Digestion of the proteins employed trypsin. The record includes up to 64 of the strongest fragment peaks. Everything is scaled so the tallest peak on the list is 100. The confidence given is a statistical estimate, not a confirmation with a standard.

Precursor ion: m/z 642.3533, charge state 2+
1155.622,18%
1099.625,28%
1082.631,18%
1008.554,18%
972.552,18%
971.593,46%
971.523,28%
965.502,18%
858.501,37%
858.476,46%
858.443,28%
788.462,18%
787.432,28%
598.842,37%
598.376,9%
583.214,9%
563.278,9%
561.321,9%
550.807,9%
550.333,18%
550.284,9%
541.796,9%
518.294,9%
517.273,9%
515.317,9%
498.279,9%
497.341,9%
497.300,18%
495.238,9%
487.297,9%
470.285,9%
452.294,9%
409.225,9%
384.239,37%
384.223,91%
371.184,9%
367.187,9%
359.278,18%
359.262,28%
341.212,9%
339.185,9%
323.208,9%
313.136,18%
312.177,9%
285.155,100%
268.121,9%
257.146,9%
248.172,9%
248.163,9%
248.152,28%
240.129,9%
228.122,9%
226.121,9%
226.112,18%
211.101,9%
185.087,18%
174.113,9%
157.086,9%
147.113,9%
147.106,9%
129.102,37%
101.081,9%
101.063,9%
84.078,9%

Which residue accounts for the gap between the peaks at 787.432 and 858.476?
It works out to 71.044, which fits alanine (A) (residue mass 71.037).

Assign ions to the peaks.
y1 +K 147.11
y2 +T 248.16
y7 787.43
y8 +A 858.48
y9 +L 971.59
y10 +Q 1099.63
y10^2 550.33
y11^2 +P 598.84
b2 +SP 185.09
b7^2 384.22
b9 +PT 965.50
y1-H2O 129.10
y10-NH3 1082.63
y10-NH3^2 541.80
a3 285.16
internal-PQ 226.12
imm K-NH3 84.08

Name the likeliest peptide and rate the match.
SPQLANRPTATK
Confidence: near certain, 99%

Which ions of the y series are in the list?
y1, y2, y7, y8, y9, y10 and y11.